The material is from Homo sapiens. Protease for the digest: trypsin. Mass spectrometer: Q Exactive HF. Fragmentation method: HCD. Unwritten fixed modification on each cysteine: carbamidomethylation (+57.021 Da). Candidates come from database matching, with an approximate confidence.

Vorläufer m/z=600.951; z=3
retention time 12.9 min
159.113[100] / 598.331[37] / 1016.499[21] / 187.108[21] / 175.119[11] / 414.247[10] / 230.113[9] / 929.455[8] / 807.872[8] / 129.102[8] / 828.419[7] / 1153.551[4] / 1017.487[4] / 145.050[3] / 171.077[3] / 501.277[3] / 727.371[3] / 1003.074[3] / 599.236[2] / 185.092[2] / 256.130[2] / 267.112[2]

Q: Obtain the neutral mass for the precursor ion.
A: Applying (m/z − 1.00728) × 3 yields 1799.831 Da.

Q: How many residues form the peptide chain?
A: 18 residues.

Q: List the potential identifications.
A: {"SVSSASEHSTTEPSPAAR": "99%"}

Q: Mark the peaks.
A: 175.119 (y1), 414.247 (y4), 501.277 (y5), 598.331 (y6), 727.371 (y7), 828.419 (y8), 1016.499 (y10), 1153.551 (y11), 807.872 (y16²⁺), 187.108 (b2), 256.130 (b3-H2O), 159.113 (a2), 185.092 (int. PS)

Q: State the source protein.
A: Proline-rich protein 36 (PRR36, Q9H6K5), residues 208 to 225.

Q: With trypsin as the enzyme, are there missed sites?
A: Zero.

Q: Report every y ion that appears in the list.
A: y1, y4, y5, y6, y7, y8, y10, y11 and y16.